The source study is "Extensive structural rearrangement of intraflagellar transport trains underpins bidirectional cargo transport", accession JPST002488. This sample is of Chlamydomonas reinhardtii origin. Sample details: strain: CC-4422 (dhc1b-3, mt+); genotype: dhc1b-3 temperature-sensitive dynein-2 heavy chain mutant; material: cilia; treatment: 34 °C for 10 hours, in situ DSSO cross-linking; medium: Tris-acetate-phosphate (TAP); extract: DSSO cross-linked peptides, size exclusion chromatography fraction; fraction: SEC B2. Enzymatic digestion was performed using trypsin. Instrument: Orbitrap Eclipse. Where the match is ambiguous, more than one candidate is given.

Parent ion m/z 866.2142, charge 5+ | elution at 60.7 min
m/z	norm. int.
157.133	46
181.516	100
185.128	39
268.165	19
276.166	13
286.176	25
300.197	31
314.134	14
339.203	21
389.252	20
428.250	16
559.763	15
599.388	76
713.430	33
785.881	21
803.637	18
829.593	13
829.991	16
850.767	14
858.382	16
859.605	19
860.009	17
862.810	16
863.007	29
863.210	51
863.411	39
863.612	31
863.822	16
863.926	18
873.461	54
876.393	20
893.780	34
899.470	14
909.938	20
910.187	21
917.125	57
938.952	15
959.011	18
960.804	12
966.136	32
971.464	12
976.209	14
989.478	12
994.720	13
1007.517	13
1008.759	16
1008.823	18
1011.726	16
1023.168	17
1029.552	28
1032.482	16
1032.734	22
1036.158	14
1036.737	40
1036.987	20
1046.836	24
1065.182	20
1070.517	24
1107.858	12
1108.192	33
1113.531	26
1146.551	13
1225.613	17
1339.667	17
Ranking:
1. ALTAAM[Oxidation]DWLEANQM[Oxidation]AEVEEFEHHLKELEGVC[Carbamidomethyl]NPIITR - 0.99
Formula: C187H292N50O62S3 | Monoisotopic mass: 4326.0395 Da | Explained intensity: 53% | Protein: Uncharacterized protein (CHLRE_08g372100v5, A8JEU4) | Organism: Chlamydomonas reinhardtii | Neutral mass: 4326.035 Da
Interpreted peaks: y5 599.388, y23(3+) 917.125, y7 873.461, precursor-NH3(5+) M+2 863.210, a2 157.133, b2 185.128, precursor-NH3(5+) M+3 863.411, y6 713.430, y24(3+) 966.136, y5(2+) 300.197, precursor-NH3(5+) M+1 863.007, y9 1029.552, y28(3+) 1113.531, b3 286.176, y27(3+) 1070.517, y26(3+) 1046.836, b4-H2O 339.203, y3 389.252, b8 876.393, b3-H2O 268.165, y25(3+) 1008.823, y22(2+) 1339.667, y20(2+) 1225.613, b8-H2O 858.382, precursor-NH3(5+) 862.810, b5 428.250, y2 276.166, b9 989.478, b9-H2O 971.464